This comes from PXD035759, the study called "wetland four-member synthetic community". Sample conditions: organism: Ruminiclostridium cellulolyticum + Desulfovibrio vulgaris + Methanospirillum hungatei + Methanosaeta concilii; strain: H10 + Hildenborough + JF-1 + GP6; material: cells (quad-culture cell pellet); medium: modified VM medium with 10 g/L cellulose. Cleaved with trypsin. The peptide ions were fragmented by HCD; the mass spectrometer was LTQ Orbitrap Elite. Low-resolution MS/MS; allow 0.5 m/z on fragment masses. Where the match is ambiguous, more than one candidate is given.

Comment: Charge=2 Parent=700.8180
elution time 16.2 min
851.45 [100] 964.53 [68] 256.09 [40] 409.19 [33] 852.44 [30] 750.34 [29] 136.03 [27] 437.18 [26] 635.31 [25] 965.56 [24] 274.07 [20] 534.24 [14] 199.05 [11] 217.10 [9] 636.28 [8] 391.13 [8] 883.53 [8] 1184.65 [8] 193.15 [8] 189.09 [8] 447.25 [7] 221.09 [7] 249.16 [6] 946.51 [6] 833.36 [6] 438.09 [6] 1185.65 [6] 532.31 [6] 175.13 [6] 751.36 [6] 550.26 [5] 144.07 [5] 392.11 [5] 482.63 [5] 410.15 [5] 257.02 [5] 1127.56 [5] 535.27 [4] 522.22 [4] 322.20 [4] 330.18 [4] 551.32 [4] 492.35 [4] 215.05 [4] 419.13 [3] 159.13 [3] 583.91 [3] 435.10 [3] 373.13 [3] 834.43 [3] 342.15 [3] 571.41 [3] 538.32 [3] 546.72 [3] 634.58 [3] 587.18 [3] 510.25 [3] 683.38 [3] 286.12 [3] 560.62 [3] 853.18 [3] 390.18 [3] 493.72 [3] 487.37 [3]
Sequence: DTGYITDTSGSQR
Match confidence: 0.99
Other candidates: none close
Elemental formula: C56H89N17O25
Mass error: -0.1 ppm
Share of listed intensity explained: 81%
Protein: IstB domain protein ATP-binding protein (Ccel_0041, B8I3V2)
Location: 106-118
Neutral mass: 1399.621 Da
Fragment ions:
851.45 [100] [y8] 964.53 [68] [y9] 256.09 [40] [b3-H2O] 409.19 [33] [a4] 852.44 [30] [y8 isotope] 750.34 [29] [y7] 136.03 [27] [Imm-Y] 437.18 [26] [b4] 635.31 [25] [y6] 965.56 [24] [y9 isotope] 274.07 [20] [b3] 534.24 [14] [y5] 199.05 [11] [b2-H2O] 217.10 [9] [b2] 636.28 [8] [y6 isotope] 391.13 [8] [?] 883.53 [8] [?] 1184.65 [8] [y11] 193.15 [8] [?] 189.09 [8] [a2] 447.25 [7] [y4] 221.09 [7] [?] 249.16 [6] [?] 946.51 [6] [y9-H2O] 833.36 [6] [y8-H2O] 438.09 [6] [b4 isotope] 1185.65 [6] [y11 isotope] 532.31 [6] [b5-H2O] 175.13 [6] [y1] 751.36 [6] [y7 isotope] 550.26 [5] [b5] 144.07 [5] [?] 392.11 [5] [?] 482.63 [5] [?] 410.15 [5] [?] 257.02 [5] [?] 1127.56 [5] [y10] 535.27 [4] [y5 isotope] 522.22 [4] [a5] 322.20 [4] [?] 330.18 [4] [?] 551.32 [4] [?] 492.35 [4] [?] 215.05 [4] [?] 419.13 [3] [b4-H2O] 159.13 [3] [?] 583.91 [3] [?] 435.10 [3] [?] 373.13 [3] [y3-NH3] 834.43 [3] [?] 342.15 [3] [?] 571.41 [3] [?] 538.32 [3] [?] 546.72 [3] [?] 634.58 [3] [?] 587.18 [3] [?] 510.25 [3] [?] 683.38 [3] [?] 286.12 [3] [y2-NH3] 560.62 [3] [?] 853.18 [3] [?] 390.18 [3] [y3] 493.72 [3] [?] 487.37 [3] [?]